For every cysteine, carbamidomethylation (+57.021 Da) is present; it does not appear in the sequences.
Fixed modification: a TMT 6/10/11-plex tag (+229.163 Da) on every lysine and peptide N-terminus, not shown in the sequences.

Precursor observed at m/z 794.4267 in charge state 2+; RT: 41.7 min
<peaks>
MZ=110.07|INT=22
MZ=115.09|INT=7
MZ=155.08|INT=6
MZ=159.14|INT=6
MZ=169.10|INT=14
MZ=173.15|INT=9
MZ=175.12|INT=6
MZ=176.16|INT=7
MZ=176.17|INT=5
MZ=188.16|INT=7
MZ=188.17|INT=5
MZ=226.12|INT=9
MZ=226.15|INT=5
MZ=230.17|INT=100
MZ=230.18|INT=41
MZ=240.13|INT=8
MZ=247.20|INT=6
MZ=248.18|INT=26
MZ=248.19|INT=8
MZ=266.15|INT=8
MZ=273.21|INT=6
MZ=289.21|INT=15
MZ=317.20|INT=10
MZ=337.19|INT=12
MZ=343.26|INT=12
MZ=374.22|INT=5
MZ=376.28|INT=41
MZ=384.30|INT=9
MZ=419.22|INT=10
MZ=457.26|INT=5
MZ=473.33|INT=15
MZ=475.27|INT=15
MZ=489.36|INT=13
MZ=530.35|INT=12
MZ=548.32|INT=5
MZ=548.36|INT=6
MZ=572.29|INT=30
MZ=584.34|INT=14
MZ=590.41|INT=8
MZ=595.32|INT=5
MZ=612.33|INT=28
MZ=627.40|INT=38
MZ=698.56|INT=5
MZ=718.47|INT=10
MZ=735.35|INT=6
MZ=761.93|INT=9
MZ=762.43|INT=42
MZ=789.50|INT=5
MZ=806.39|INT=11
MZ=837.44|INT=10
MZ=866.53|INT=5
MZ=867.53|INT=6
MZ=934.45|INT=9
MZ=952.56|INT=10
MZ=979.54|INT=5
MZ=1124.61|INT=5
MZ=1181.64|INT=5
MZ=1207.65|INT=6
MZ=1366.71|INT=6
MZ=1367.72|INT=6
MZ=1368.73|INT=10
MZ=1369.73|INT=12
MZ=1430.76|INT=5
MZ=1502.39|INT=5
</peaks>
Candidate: SM[Oxidation]GDYAQTLK, probability 90%
Formula: C63[13C]8H116N14[15N]2O22S | Theoretical neutral mass: 1586.8380 Da | Bond coverage: 8 of 9 | Source protein: Transmembrane protein 209 (TMEM209, Q96SK2) | Organism: Homo sapiens | Precursor neutral mass: 1586.839 Da | Order taken from the database: G3-D4
Matched peaks: 376.28 = y(1) | 489.36 = y(2) | 590.41 = y(3) | 718.47 = y(4) | 789.50 = y(5) | 952.56 = y(6) | 1124.61 = y(8) | 317.20 = b(1) | 1207.65 = y(9)-64 | 457.26 = b(3)-64 | 572.29 = b(4)-64 | 735.35 = b(5)-64 | 806.39 = b(6)-64 | 934.45 = b(7)-64 | 289.21 = a(1) | 762.43 = parent-64(2+) | 230.17 = intact tag
Further peaks fit a co-eluting peptide: GSTHPQPGVSPPAAPAAPGPK (3+), giving 374.22 = b(2) | 473.33 = y(2) | 475.27 = b(3) | 530.35 = y(3) | 612.33 = b(4) | 627.40 = y(4) | 837.44 = b(6) | 866.53 = y(7)

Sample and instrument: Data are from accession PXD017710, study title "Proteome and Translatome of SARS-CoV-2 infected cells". The analysed material came from Homo sapiens. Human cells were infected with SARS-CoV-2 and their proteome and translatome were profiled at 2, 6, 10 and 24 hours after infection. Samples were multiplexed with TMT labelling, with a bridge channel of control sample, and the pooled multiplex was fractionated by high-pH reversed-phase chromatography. Sample conditions: run type: fraction series; material: cells; fraction: 5. Digestion protease: trypsin. Instrument = Q Exactive HF; fragmentation = HCD.